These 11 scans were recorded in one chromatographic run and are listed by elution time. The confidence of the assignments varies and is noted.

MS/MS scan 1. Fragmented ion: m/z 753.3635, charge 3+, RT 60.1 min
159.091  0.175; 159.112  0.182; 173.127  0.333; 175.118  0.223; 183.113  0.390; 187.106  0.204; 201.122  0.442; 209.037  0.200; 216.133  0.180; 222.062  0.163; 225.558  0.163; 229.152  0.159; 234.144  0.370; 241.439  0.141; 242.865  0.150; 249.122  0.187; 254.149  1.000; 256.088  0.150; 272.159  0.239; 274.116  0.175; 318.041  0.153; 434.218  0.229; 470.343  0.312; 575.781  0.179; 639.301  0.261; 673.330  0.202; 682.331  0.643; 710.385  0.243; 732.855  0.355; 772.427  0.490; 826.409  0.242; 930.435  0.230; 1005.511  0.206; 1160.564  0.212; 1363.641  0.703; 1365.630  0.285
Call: LSAMGFSVTPC(+57.02)TTGKDAVAESK isolated at M+1
Certainty: fairly confident, 90%
Calculated monoisotopic mass: 2256.0766 Da
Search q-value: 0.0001
Protein match: Putative DNA-binding response regulator in two-component system (yfhA, A0A0K2GCF9)
Stretches of unproven order: L1-S2, M4-V8, P10-T12, T13-V18, A19-E20, S21-K22
Annotation: 159.112 is internal SV-CO | 173.127 is a2 | 183.113 is b2-H2O | 187.106 is internal SV | 201.122 is b2 | 216.133 is y2-H2O | 234.144 is y2 | 254.149 is b3-H2O | 272.159 is b3 | 434.218 is y4 | 673.330 is y13-H2O^2 | 682.331 is y13^2 | 732.855 is y14^2 | 1005.511 is y10 | 1363.641 is y13

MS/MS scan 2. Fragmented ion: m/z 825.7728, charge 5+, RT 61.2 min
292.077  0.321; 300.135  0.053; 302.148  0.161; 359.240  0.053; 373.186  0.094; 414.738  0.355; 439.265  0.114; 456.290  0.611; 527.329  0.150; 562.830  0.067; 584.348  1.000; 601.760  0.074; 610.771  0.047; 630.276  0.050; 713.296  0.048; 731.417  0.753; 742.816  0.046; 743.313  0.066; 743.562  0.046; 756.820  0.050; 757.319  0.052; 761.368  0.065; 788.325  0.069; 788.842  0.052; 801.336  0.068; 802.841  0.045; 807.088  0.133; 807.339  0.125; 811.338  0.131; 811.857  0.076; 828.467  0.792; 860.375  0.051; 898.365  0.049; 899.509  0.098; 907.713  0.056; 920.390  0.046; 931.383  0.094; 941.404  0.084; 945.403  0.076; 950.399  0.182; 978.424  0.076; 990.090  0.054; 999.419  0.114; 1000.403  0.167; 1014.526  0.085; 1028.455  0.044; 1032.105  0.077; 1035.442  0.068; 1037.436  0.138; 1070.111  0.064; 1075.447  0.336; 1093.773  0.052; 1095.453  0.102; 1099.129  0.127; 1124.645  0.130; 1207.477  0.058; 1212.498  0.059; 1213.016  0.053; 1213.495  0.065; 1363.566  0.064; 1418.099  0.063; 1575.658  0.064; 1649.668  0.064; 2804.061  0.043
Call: MC(+57.02)VSC(+57.02)EHFRPHAHPDAEQPHHC(+57.02)QFLDAPFGAPALR isolated at M+2
Certainty: confident, 98%
Calculated monoisotopic mass: 4121.8407 Da
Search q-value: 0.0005
Protein match: Transcriptional regulator, MarR family (NITMOv2_3818, A0A0K2GGW6)
Stretches of unproven order: M1-C2, V3-R9, P10-A12, P14-D15, A16-Q18, P19-H20, H21-C22, A33-R35
Annotation: 292.077 is b2 | 302.148 is internal PFG | 359.240 is y3 | 373.186 is internal APFG | 414.738 is y8^2 | 439.265 is y4-NH3 | 456.290 is y4 | 527.329 is y5 | 584.348 is y6 | 731.417 is y7 | 756.820 is b12^2 | 757.319 is b12^2 M+1 | 828.467 is y8 | 899.509 is y9 | 907.713 is b22^3 | 931.383 is b15^2 | 950.399 is b23^3 | 999.419 is b24^3 | 1014.526 is y10 | 1075.447 is b26^3 | 1095.453 is b18^2 | 1099.129 is b27^3 | 1207.477 is b9 | 1212.498 is b20^2 | 1649.668 is b13

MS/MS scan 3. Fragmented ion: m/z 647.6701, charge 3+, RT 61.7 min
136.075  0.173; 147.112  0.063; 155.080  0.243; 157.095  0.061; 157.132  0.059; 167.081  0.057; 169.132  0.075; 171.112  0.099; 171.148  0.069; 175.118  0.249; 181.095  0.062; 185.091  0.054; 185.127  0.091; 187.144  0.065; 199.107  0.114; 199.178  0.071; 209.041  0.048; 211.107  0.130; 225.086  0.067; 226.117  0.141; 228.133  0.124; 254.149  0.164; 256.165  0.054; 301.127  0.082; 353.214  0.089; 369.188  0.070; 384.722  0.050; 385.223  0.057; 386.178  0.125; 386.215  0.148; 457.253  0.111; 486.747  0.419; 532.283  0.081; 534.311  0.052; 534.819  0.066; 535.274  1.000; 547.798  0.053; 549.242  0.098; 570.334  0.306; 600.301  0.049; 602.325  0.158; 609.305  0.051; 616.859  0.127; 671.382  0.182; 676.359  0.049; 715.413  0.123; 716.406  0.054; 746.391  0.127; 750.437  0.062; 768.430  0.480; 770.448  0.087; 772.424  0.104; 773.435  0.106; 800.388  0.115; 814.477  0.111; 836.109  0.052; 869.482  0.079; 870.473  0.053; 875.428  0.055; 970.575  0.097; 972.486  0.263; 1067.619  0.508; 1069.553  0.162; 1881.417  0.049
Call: TFHYPQPSLTPTLAPGGR isolated at M+1
Certainty: confident, 99%
Calculated monoisotopic mass: 1938.9952 Da
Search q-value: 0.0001
Protein match: L-lysine 2,3-aminomutase (kamA, A0A0K2GHN2)
Stretches of unproven order: T1-H3, P5-L9, P15-G17
Annotation: 136.075 is immonium Y | 175.118 is y1 | 226.117 is internal APG | 369.188 is y4-NH3 | 384.722 is y8^2 | 385.223 is y8^2 M+1 | 386.178 is b3 | 386.215 is y4 | 457.253 is y5 | 549.242 is b4 | 570.334 is y6 | 671.382 is y7 | 750.437 is y8-H2O | 768.430 is y8 | 869.482 is y9

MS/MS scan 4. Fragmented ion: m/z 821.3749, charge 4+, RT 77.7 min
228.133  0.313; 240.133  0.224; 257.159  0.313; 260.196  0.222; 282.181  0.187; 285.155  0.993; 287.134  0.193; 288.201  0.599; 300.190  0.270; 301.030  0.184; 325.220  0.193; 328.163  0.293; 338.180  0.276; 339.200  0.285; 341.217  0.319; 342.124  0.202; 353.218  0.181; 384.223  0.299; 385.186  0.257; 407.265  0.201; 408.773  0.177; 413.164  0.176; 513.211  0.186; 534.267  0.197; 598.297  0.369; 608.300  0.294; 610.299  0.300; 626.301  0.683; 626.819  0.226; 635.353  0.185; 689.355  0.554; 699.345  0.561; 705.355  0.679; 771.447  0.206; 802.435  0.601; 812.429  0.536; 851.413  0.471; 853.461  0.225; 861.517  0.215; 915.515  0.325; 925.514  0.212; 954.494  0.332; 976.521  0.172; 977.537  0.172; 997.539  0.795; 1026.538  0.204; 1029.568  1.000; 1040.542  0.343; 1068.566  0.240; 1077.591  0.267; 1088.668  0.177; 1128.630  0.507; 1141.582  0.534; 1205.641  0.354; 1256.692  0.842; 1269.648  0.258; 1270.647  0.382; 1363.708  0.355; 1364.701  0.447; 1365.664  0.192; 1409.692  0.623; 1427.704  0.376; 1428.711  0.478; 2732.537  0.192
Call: EM(+15.99)VHIPAGPFTMGSNDGDPDEAPEHQVFLK isolated at M+1
Certainty: fairly confident, 85%
Calculated monoisotopic mass: 3280.4805 Da
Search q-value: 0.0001
Protein match: Sulfatase-modifying factor enzyme-like domain-containing protein (NITMOv2_3647, A0A0K2GGS3)
Stretches of unproven order: E1-H4, P6-G8, P9-D18, P19-E21, P23-E24, H25-V27, L29-K30
Annotation: 260.196 is y2 | 407.265 is y3 | 513.211 is b4 | 598.297 is a5 | 626.301 is b5 | 705.355 is y12^2 | 771.447 is y6 | 851.413 is b8 | 997.539 is y8 | 1068.566 is y9 | 1409.692 is y12

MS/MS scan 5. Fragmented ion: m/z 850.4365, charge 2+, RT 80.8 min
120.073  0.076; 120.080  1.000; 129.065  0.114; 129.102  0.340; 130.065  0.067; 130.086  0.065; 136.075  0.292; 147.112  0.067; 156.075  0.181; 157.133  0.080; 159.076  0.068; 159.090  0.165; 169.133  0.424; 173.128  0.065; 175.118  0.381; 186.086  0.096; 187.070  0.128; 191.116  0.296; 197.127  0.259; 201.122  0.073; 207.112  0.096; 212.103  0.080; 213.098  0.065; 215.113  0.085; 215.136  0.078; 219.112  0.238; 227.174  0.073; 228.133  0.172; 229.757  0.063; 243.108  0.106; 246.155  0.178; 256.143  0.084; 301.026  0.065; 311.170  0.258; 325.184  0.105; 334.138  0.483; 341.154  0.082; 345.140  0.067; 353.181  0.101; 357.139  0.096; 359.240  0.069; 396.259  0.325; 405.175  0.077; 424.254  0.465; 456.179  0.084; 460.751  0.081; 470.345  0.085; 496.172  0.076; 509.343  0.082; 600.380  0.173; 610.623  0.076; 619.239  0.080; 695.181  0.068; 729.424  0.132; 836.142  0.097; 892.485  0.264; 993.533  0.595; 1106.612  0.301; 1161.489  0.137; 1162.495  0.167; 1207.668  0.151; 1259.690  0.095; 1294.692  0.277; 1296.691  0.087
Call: FADASTLTYEQLLAR isolated at M+1
Certainty: confident, 99%
Calculated monoisotopic mass: 1697.8625 Da
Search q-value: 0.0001
Protein match: Haemolysin-type calcium binding-related domain-containing protein (NITMOv2_1155, A0A0K2G9D8)
Stretches of unproven order: F1-A2, Q11-L12
Annotation: 120.080 is immonium F | 136.075 is immonium Y | 159.076 is internal AS | 175.118 is y1 | 187.070 is internal AD | 191.116 is a2 | 197.127 is internal TL-H2O | 215.136 is internal TL | 219.112 is b2 | 227.174 is internal LL | 246.155 is y2 | 334.138 is b3 | 345.140 is internal ADAS | 359.240 is y3 | 405.175 is b4 | 600.380 is y5 | 729.424 is y6 | 892.485 is y7 | 993.533 is y8 | 1106.612 is y9 | 1207.668 is y10 | 1294.692 is y11

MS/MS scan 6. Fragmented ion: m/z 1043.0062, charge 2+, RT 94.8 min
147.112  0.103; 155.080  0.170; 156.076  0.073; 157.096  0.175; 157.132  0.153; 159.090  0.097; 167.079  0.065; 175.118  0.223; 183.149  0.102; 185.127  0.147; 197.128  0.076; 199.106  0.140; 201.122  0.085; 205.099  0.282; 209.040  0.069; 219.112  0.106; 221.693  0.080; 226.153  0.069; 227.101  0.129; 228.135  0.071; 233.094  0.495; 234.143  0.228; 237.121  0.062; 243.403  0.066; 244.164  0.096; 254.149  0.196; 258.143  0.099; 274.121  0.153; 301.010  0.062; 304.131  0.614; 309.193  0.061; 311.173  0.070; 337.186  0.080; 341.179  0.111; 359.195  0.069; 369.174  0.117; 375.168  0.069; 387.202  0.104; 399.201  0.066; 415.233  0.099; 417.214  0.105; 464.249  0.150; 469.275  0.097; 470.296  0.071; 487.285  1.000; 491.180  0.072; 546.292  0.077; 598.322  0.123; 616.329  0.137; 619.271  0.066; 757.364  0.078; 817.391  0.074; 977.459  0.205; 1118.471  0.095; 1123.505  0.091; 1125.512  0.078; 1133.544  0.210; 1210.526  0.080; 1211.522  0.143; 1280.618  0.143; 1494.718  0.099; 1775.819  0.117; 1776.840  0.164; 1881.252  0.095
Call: TMAIADSLFGVTMEEPGVSK isolated at M+2
Certainty: confident, 99%
Calculated monoisotopic mass: 2082.0013 Da
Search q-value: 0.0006
Protein match: Chromosome partition protein Smc (smc, A0A0K2G869)
Stretches of unproven order: T1-M2, A5-L8, G10-V11, T12-E14, P16-V18
Annotation: 147.112 is y1 | 155.080 is internal PG | 157.096 is internal GV | 157.132 is internal AI-CO | 185.127 is internal AI | 199.106 is internal EP-CO | 201.122 is internal SL | 205.099 is a2 | 227.101 is internal EP | 233.094 is b2 | 234.143 is y2 | 254.149 is internal PGV | 258.143 is internal GVT | 304.131 is b3 | 341.179 is internal PGVS | 387.202 is internal MAIA | 399.201 is b4-H2O | 417.214 is b4 | 469.275 is y5-H2O | 487.285 is y5 | 491.180 is internal TMEE | 598.322 is y6-H2O | 616.329 is y6 | 977.459 is y9 | 1133.544 is y11 | 1280.618 is y12

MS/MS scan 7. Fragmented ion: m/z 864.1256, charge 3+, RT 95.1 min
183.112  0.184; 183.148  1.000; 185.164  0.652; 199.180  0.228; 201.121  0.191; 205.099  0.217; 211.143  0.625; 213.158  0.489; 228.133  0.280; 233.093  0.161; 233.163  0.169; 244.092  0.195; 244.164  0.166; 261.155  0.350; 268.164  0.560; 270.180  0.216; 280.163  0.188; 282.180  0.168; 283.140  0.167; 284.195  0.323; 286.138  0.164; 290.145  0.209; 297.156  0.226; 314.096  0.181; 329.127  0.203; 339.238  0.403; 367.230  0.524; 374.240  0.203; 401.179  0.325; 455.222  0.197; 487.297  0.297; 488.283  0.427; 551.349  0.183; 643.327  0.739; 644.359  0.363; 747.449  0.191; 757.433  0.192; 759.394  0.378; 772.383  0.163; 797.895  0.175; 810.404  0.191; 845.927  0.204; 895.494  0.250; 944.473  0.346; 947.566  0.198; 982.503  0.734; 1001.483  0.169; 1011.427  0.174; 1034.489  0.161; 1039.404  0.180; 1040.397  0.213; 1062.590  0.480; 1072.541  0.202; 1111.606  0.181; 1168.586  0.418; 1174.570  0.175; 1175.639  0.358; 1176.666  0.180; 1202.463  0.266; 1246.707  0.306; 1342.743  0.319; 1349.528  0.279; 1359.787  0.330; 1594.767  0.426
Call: TGNQVAVLVLPSLEGEPLEPFSHR isolated at M+1
Certainty: fairly confident, 90%
Calculated monoisotopic mass: 2588.3599 Da
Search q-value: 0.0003
Protein match: TPM domain-containing protein (NITMOv2_4639, A0A0K2GJ90)
Stretches of unproven order: T1-Q4, V5-L10, P11-E14, G15-E16, P17-L18, P20-R24
Annotation: 401.179 is b4 | 643.327 is y5 | 772.383 is y6 | 797.895 is y14^2 | 845.927 is y15-NH3^2 | 982.503 is y8 | 1168.586 is y10 | 1594.767 is y14

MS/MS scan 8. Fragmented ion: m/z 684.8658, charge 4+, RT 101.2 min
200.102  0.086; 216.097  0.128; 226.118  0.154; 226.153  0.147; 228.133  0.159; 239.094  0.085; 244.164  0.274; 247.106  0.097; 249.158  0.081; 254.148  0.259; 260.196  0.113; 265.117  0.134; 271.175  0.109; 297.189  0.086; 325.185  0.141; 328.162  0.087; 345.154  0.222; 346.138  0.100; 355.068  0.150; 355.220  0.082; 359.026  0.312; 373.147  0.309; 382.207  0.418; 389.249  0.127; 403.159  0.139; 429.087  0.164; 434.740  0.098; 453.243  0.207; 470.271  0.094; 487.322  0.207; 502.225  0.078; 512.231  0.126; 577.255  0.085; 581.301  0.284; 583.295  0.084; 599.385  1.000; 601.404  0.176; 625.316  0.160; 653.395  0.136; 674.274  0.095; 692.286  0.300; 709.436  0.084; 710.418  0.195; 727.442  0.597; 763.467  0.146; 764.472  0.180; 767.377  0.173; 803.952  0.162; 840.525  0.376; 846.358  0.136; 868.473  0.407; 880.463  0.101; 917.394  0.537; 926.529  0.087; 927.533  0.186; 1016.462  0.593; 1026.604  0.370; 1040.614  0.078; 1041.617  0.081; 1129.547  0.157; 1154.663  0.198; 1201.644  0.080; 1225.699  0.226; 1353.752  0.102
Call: DKEGFDPGAVIPGVQAQWIQPLTIR isolated at M+1
Certainty: confident, 99%
Calculated monoisotopic mass: 2734.4442 Da
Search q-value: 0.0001
Protein match: Plastocyanin-like domain-containing protein (NITMOv2_3660, A0A0K2GHG0)
Stretches of unproven order: D1-F5, P7-G8, P12-V14, P21-L22, T23-R25
Annotation: 200.102 is internal QA | 226.118 is b2-H2O | 228.133 is internal VQ | 254.148 is internal PGV | 271.175 is y2-NH3 | 325.185 is internal PGAV | 328.162 is internal QAQ | 355.220 is y6-H2O^2 | 382.207 is internal PGVQ | 389.249 is y3 | 453.243 is internal PGVQA | 577.255 is b5 | 581.301 is internal PGVQAQ | 599.385 is y5 | 674.274 is b6-H2O | 692.286 is b6 | 709.436 is y6-H2O | 710.418 is y6-NH3 | 727.442 is y6 | 803.952 is y14^2 | 840.525 is y7 | 846.358 is b8 | 917.394 is b9 | 1016.462 is b10 | 1026.604 is y8 | 1129.547 is b11 | 1154.663 is y9 | 1225.699 is y10 | 1353.752 is y11

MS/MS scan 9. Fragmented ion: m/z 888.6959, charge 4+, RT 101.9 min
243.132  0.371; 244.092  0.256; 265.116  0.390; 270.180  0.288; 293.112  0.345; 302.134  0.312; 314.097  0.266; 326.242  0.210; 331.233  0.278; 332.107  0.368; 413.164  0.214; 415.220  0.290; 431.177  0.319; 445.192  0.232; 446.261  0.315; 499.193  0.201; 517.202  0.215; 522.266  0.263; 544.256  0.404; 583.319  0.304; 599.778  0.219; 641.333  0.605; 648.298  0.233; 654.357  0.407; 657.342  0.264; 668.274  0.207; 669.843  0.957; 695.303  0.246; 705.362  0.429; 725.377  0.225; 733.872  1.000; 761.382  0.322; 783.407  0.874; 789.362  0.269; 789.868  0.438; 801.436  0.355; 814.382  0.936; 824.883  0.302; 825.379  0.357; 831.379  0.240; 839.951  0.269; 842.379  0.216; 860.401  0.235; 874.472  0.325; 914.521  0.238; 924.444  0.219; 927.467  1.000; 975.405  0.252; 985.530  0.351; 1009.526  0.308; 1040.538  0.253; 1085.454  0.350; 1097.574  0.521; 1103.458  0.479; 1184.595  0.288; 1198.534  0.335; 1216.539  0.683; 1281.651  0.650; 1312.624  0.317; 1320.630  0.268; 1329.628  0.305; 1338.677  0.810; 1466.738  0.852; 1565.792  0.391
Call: EYYKEFDQLIESDVIIVGAGPSGLIC(+57.02)AHDLAK isolated at M+1
Certainty: confident, 99%
Calculated monoisotopic mass: 3549.7701 Da
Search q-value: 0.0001
Protein match: Thiamine thiazole synthase (thi4, A0A0K2G8T3)
Stretches of unproven order: E1-Y2, Y3-D7, E11-I15, L30-K32
Annotation: 243.132 is internal IE | 244.092 is internal DQ | 265.116 is a2 | 270.180 is internal IVG | 293.112 is b2 | 302.134 is internal SDV | 314.097 is internal ESD-H2O | 326.242 is internal VII | 331.233 is y3 | 332.107 is internal ESD | 415.220 is internal SDVI | 431.177 is internal ESDV | 445.192 is internal IESD | 446.261 is y4 | 583.319 is y5 | 599.778 is b9-H2O^2 | 641.333 is y12^2 | 654.357 is y6 | 669.843 is y13^2 | 695.303 is b5-H2O | 705.362 is y14^2 | 733.872 is y15^2 | 783.407 is y16^2 | 814.382 is y7 | 839.951 is y17^2 | 842.379 is b6-H2O | 927.467 is y8 | 975.405 is b7 | 1040.538 is y9 | 1085.454 is b8-H2O | 1097.574 is y10 | 1103.458 is b8 | 1184.595 is y11 | 1198.534 is b9-H2O | 1216.539 is b9 | 1281.651 is y12 | 1329.628 is b10 | 1338.677 is y13 | 1466.738 is y15 | 1565.792 is y16

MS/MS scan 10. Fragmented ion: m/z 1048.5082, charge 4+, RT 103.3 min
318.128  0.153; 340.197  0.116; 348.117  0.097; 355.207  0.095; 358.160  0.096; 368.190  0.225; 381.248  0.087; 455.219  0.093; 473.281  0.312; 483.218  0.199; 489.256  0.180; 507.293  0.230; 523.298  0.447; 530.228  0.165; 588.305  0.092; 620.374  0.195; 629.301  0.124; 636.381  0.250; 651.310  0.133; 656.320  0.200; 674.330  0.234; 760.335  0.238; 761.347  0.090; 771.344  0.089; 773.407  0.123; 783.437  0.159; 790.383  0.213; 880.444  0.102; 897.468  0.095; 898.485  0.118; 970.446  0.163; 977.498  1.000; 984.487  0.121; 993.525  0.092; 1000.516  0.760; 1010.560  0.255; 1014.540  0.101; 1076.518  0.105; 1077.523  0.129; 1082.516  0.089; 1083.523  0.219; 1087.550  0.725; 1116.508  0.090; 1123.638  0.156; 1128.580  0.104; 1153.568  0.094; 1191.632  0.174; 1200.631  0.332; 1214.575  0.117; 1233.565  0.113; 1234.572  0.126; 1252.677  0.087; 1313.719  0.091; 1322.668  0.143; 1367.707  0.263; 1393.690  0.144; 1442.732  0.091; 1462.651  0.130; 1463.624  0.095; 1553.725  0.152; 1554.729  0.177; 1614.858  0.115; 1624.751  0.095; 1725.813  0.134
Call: QKPAVLYNIIEDYSEFDAPGNVTAC(+57.02)AMTLPEDLPAHAK isolated at M+2
Certainty: leaning, 80%
Other candidates: QKPAVLYN(+0.98)IIEDYSEFDAPGNVTAC(+57.02)AMTLPEDLPAHAK isolated at M+1 (doubtful, 5%)
Protein match: Uncharacterized protein (NITMOv2_2441, A0A0K2GDA6)
Annotation (best match): 355.207 is y3 | 358.160 is internal IED | 368.190 is internal PGNV | 381.248 is internal PAVL | 489.256 is y9^2 | 507.293 is b5-NH3 | 523.298 is y5 | 620.374 is b6-NH3 | 636.381 is y6 | 783.437 is b7-NH3 | 880.444 is y8 | 897.468 is b8-NH3 | 977.498 is y9 | 1010.560 is b9-NH3 | 1082.516 is y21^2 | 1123.638 is b10-NH3 | 1191.632 is y11 | 1252.677 is b11-NH3 | 1322.668 is y12 | 1367.707 is b12-NH3 | 1393.690 is y13 | 1553.725 is y14 | 1554.729 is y14 M+1 | 1624.751 is y15 | 1725.813 is y16

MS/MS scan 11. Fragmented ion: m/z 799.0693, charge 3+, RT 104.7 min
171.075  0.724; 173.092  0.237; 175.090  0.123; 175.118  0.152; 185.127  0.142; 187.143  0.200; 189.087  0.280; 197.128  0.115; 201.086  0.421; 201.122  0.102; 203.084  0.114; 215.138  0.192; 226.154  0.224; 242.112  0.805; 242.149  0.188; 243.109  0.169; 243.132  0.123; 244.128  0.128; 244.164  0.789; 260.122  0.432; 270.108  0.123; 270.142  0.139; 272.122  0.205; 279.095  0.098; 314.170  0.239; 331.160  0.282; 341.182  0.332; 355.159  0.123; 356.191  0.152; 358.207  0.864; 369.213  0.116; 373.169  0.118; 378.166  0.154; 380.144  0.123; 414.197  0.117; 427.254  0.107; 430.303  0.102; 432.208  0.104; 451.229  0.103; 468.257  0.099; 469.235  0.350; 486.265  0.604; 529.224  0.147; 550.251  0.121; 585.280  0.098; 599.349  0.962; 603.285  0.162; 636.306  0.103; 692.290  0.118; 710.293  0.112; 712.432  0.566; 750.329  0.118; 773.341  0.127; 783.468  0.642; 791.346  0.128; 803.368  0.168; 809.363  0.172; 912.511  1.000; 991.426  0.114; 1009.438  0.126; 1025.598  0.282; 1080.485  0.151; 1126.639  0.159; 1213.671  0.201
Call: STAATDYVAEATSTIEAIIQNPK isolated at M+1
Certainty: confident, 99%
Calculated monoisotopic mass: 2393.1962 Da
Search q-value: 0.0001
Protein match: Novel STAND NTPase 5 domain-containing protein (NITMOv2_0746, A0A0K2G995)
Stretches of unproven order: S1-T2, D6-Y7, A9-E10, P22-K23
Annotation: 171.075 is b2-H2O | 173.092 is internal TA | 185.127 is internal AI | 187.143 is internal TI-CO | 189.087 is b2 | 197.128 is internal TI-H2O | 201.086 is internal AE | 215.138 is internal TI | 226.154 is y2-H2O | 242.112 is b3-H2O | 242.149 is internal IQ | 243.109 is internal QN | 243.132 is internal IE | 244.128 is internal TAA | 244.164 is y2 | 260.122 is b3 | 272.122 is internal AEA | 279.095 is internal DY | 314.170 is internal IEA | 331.160 is b4 | 341.182 is y3-NH3 | 356.191 is internal IQN | 358.207 is y3 | 373.169 is internal AEAT | 378.166 is internal DYV | 380.144 is internal TDY | 414.197 is b5-H2O | 427.254 is internal IEAI | 432.208 is b5 | 468.257 is y4-H2O | 469.235 is y4-NH3 | 486.265 is y4 | 529.224 is b6-H2O | 599.349 is y5 | 692.290 is b7-H2O | 710.293 is b7 | 712.432 is y6 | 783.468 is y7 | 791.346 is b8-H2O | 809.363 is b8 | 912.511 is y8 | 991.426 is b10-H2O | 1009.438 is b10 | 1025.598 is y9 | 1080.485 is b11 | 1126.639 is y10 | 1213.671 is y11

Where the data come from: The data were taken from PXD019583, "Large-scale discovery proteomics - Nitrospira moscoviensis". Organism: Nitrospira moscoviensis. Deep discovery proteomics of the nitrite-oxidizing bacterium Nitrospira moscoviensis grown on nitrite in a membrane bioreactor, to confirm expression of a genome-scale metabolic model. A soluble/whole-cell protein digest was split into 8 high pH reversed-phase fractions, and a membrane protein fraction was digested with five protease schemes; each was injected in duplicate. Recorded for this sample: run type: fraction series; strain: M-1; genome: NZ_CP011801.1; material: cells; medium: NOB mineral salts medium with nitrite; setting: membrane bioreactor, steady state; extract: soluble protein fraction, high pH reversed-phase fractionated; fraction: high pH fraction 6. Proteolysis: trypsin. The spectra were recorded on Q Exactive.